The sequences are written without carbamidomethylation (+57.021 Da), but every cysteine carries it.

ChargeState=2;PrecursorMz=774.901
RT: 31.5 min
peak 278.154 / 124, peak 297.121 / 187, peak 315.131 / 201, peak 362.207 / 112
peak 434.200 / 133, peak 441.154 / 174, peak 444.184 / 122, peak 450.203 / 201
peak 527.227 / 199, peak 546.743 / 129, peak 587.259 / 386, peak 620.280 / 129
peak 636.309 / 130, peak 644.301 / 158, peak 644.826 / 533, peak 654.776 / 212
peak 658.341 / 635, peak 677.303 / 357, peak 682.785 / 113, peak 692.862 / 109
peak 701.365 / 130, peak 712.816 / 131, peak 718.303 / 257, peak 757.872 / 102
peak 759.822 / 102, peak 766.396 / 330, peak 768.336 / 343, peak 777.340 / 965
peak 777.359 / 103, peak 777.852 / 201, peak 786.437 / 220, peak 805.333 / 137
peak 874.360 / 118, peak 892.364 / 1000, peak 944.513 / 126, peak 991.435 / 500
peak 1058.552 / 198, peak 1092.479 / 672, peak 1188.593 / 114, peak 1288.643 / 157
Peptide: FLTENGTKPLDADK (confidence 99%)
Modified residues: none; Calculated mass: 1547.7831 Da; Share of listed intensity explained: 28%; Backbone bonds with an ion: 7 of 13; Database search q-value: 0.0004; Precursor neutral mass: 1547.787 Da
Peaks accounted for: 362.207 (b3) | 636.309 (y12-17^2+) | 644.301 (b6-18) | 644.826 (y12^2+) | 658.341 (y6) | 692.862 (y13-17^2+) | 701.365 (y13^2+) | 766.396 (precursor-17^2+) | 786.437 (y7) | 944.513 (y9) | 1058.552 (y10) | 1288.643 (y12)

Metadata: Sample source (organism): Adineta vaga. Recorded for this sample: material: whole animal soluble protein extract. Peptides were produced with trypsin as the protease. MS/MS acquired on timsTOF Pro.